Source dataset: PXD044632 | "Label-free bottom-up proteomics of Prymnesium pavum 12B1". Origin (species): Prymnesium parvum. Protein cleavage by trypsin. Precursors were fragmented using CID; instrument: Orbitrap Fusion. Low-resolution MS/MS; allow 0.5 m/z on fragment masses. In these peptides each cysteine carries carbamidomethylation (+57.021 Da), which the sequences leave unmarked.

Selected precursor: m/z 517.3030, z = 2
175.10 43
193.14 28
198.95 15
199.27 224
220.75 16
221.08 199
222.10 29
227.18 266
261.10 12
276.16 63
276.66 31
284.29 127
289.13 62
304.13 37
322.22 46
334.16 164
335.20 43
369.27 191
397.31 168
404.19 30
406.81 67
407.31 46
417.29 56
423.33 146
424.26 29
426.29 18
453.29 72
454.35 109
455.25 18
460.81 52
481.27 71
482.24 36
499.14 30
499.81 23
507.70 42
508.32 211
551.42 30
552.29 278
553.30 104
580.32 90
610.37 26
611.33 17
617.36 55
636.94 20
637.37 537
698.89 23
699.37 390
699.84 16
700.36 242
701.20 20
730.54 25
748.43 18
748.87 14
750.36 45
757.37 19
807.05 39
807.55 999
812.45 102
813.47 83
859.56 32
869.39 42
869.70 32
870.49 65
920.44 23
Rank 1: LLGLGYLER, 99%
Modified residues: none; Molecular formula: C48H80N12O13; Theoretical neutral mass: 1032.5968 Da; Precursor mass error: -5.2 ppm
What each peak is:
175.10  y1
199.27  a2
227.18  b2
284.29  b3
304.13  y2
369.27  a4
397.31  b4
417.29  y3
454.35  b5
455.25  b5 iso1
460.81  y8^2
508.32  prec-H2O^2
580.32  y4
617.36  b6
637.37  y5
730.54  b7
750.36  y6
807.55  y7
859.56  b8